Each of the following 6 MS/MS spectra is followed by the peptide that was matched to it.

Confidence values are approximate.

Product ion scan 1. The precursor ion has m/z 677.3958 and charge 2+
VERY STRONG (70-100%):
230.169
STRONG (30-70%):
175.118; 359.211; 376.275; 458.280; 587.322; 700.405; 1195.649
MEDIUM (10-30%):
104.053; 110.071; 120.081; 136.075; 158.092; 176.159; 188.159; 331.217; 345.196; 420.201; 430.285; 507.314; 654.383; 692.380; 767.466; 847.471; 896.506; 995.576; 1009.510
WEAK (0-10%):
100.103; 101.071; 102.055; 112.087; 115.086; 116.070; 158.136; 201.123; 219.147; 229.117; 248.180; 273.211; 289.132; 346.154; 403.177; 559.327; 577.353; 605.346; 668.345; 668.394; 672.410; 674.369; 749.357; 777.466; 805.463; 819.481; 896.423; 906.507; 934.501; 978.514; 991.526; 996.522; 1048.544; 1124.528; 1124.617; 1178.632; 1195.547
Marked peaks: [(102.055, "imm(E)"), (104.053, "imm(M)"), (120.081, "imm(F)"), (201.123, "internal VE-CO"), (229.117, "internal VE"), (230.169, "whole tag"), (331.217, "a1"), (359.211, "b1"), (376.275, "y1"), (430.285, "a2"), (458.280, "b2"), (507.314, "y2"), (559.327, "a3"), (587.322, "b3"), (654.383, "y3"), (668.394, "parent-H2O(2+)"), (672.410, "a4"), (700.405, "b4"), (767.466, "y4"), (819.481, "a5"), (847.471, "b5"), (896.506, "y5"), (978.514, "b6"), (995.576, "y6")]
ID: (tmt)-EVELFMK(tmt) (confidence 99%)
Mods: a TMT 6/10/11-plex tag on the N-terminus and a TMT 6/10/11-plex tag on K7; From protein: Uncharacterized protein (NEMVEDRAFT_v1g203598, A7RXG7); Location: 645-651; Taxon: Nematostella vectensis; Order taken from the database: none

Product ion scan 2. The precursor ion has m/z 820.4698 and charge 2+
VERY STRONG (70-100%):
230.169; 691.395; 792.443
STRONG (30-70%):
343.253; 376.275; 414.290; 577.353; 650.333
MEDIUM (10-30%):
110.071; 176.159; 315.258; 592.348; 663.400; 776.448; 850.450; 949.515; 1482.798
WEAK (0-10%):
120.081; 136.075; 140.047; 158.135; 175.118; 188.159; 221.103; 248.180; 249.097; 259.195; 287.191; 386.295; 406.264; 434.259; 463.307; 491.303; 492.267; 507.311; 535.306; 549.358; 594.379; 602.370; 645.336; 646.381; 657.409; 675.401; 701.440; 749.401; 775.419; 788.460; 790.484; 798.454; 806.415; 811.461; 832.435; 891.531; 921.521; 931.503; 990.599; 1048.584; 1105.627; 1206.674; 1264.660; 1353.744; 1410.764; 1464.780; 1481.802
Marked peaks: [(120.081, "imm(F)"), (230.169, "whole tag"), (259.195, "a1"), (287.191, "b1"), (376.275, "y1"), (406.264, "a2"), (434.259, "b2"), (491.303, "y2"), (507.311, "a3"), (535.306, "b3"), (592.348, "y3"), (650.333, "b4"), (749.401, "b5"), (790.484, "y5"), (811.461, "parent-H2O(2+)"), (832.435, "b6-H2O"), (850.450, "b6"), (891.531, "y6"), (921.521, "a7"), (931.503, "b7-H2O"), (949.515, "b7"), (990.599, "y7"), (1048.584, "b8"), (1105.627, "y8"), (1206.674, "y9"), (1264.660, "b10"), (1353.744, "y10")]
ID: (tmt)-GFTDVTVVTDK(tmt) (confidence 99%)
Mods: a TMT 6/10/11-plex tag on the N-terminus and a TMT 6/10/11-plex tag on K11; From protein: Ferroptosis suppressor protein 1 (NEMVEDRAFT_v1g164994, A7S0N6); Location: 170-180; Taxon: Nematostella vectensis; Order taken from the database: none

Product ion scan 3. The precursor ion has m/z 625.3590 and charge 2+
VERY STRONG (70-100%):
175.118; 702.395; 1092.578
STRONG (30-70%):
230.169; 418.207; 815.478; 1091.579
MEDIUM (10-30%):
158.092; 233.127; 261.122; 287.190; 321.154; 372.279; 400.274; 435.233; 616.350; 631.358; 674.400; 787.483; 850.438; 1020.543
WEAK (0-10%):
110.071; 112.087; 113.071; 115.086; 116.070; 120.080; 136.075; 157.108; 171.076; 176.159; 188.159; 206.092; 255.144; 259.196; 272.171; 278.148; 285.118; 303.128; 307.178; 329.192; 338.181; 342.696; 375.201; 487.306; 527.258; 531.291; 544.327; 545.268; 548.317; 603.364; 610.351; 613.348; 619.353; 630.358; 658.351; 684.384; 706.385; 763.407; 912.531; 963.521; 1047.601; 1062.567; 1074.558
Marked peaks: [(112.087, "imm(R-NH3)"), (136.075, "imm(Y)"), (157.108, "y1-H2O"), (158.092, "y1-NH3"), (175.118, "y1"), (230.169, "whole tag"), (233.127, "internal PY-CO"), (259.196, "a1"), (261.122, "internal PY"), (287.190, "b1"), (303.128, "internal SGSA"), (321.154, "y2-NH3"), (338.181, "y2"), (372.279, "a2"), (400.274, "b2"), (418.207, "y3-NH3"), (435.233, "y3"), (487.306, "b3"), (531.291, "y4-NH3"), (544.327, "b4"), (548.317, "y4"), (603.364, "a5"), (613.348, "b5-H2O"), (616.350, "parent-H2O(2+)"), (619.353, "y5"), (631.358, "b5"), (674.400, "a6"), (684.384, "b6-H2O"), (702.395, "b6"), (706.385, "y6"), (763.407, "y7"), (787.483, "a7"), (815.478, "b7"), (850.438, "y8"), (912.531, "b8"), (963.521, "y9")]
ID: (tmt)-GISGSALPYR (confidence 99%)
Mods: a TMT 6/10/11-plex tag on the N-terminus; From protein: Small ribosomal subunit protein uS15 (NEMVEDRAFT_v1g235818, A7SQP1); Location: 10-19; Taxon: Nematostella vectensis; Order taken from the database: none

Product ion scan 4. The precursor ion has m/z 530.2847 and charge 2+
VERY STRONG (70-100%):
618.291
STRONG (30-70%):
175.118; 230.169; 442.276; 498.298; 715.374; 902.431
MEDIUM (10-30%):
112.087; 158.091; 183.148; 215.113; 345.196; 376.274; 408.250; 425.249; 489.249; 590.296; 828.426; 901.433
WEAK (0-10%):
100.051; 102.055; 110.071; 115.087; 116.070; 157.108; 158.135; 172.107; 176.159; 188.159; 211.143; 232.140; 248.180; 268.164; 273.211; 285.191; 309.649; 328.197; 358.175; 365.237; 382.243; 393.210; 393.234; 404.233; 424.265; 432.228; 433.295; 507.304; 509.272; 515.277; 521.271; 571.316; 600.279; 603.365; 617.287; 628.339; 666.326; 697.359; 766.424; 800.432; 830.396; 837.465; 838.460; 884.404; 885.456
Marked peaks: [(102.055, "imm(E)"), (112.087, "imm(R-NH3)"), (157.108, "y1-H2O"), (158.091, "y1-NH3"), (175.118, "y1"), (183.148, "internal PL-CO"), (211.143, "internal PL"), (215.113, "y2-NH3"), (230.169, "whole tag"), (232.140, "y2"), (268.164, "internal PLG"), (328.197, "y3-NH3"), (345.196, "b1"), (404.233, "a2"), (424.265, "y4-H2O"), (425.249, "y4-NH3"), (432.228, "b2"), (442.276, "y4"), (489.249, "b3"), (571.316, "y5"), (590.296, "a4"), (600.279, "b4-H2O"), (618.291, "b4"), (628.339, "y6"), (697.359, "y7-H2O"), (715.374, "y7"), (800.432, "a6"), (828.426, "b6"), (885.456, "b7")]
ID: (tmt)-DSGEPLGR (confidence 99%)
Mods: a TMT 6/10/11-plex tag on the N-terminus; Order taken from the database: P5-L6

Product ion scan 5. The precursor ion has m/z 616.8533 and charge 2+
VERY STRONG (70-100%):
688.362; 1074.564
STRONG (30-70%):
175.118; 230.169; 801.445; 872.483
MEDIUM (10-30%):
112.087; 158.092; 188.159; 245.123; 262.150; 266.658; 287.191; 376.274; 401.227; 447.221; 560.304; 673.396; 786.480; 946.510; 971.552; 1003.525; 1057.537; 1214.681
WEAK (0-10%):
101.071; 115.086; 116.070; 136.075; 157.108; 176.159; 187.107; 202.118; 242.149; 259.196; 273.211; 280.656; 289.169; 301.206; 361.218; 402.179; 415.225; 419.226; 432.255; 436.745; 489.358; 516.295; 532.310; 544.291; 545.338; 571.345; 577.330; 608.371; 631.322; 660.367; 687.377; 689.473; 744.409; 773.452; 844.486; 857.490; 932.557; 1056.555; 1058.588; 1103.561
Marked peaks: [(101.071, "imm(Q)"), (112.087, "imm(R-NH3)"), (157.108, "y1-H2O"), (158.092, "y1-NH3"), (175.118, "y1"), (187.107, "internal VS"), (230.169, "whole tag"), (242.149, "internal IQ"), (245.123, "y2-NH3"), (259.196, "a1"), (262.150, "y2"), (287.191, "b1"), (361.218, "y3"), (402.179, "internal C(cam)IQ"), (415.225, "y4-NH3"), (419.226, "a2"), (432.255, "y4"), (447.221, "b2"), (532.310, "a3"), (545.338, "y5"), (560.304, "b3"), (660.367, "a4"), (673.396, "y6"), (688.362, "b4"), (773.452, "a5"), (786.480, "y7"), (801.445, "b5"), (844.486, "a6"), (872.483, "b6"), (946.510, "y8"), (971.552, "b7"), (1058.588, "b8")]
ID: (tmt)-GC(cam)IQLAVSR (confidence 99%)
Mods: a TMT 6/10/11-plex tag on the N-terminus and carbamidomethylation on C2; From protein: AP-2 complex subunit alpha (NEMVEDRAFT_v1g236331, A7RH33); Location: 223-231; Taxon: Nematostella vectensis; Order taken from the database: none

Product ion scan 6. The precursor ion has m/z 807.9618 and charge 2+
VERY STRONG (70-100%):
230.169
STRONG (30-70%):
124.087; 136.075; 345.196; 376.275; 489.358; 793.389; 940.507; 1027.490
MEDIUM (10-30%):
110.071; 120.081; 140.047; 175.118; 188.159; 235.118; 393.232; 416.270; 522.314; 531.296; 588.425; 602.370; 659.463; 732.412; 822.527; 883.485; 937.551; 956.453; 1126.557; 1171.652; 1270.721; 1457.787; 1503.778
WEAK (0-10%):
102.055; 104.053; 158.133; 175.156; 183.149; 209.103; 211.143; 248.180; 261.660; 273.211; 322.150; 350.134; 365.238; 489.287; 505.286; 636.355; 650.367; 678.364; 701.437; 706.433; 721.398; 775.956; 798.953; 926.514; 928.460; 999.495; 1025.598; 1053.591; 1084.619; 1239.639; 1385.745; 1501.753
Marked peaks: [(120.081, "imm(F)"), (136.075, "imm(Y)"), (230.169, "whole tag"), (345.196, "b1"), (350.134, "internal SFD"), (376.275, "y1"), (416.270, "a2"), (489.358, "y2"), (531.296, "b3"), (588.425, "y3"), (650.367, "a4"), (659.463, "y4"), (678.364, "b4"), (793.389, "b5"), (798.953, "parent-H2O(2+)"), (822.527, "y5"), (928.460, "a6"), (937.551, "y6"), (956.453, "b6"), (999.495, "a7"), (1027.490, "b7"), (1084.619, "y7"), (1126.557, "b8"), (1171.652, "y8"), (1239.639, "b9"), (1270.721, "y9")]
ID: (tmt)-DVSFDYAVLK(tmt) (confidence 99%)
Mods: a TMT 6/10/11-plex tag on the N-terminus and a TMT 6/10/11-plex tag on K10; From protein: Serine protease (NEMVEDRAFT_v1g216003, A7SQW3); Location: 239-248; Taxon: Nematostella vectensis; Order taken from the database: none

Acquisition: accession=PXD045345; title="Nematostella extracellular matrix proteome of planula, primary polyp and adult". Material from Nematostella vectensis was analysed. The digest was prepared with trypsin. The experiment used Q Exactive as its mass spectrometer.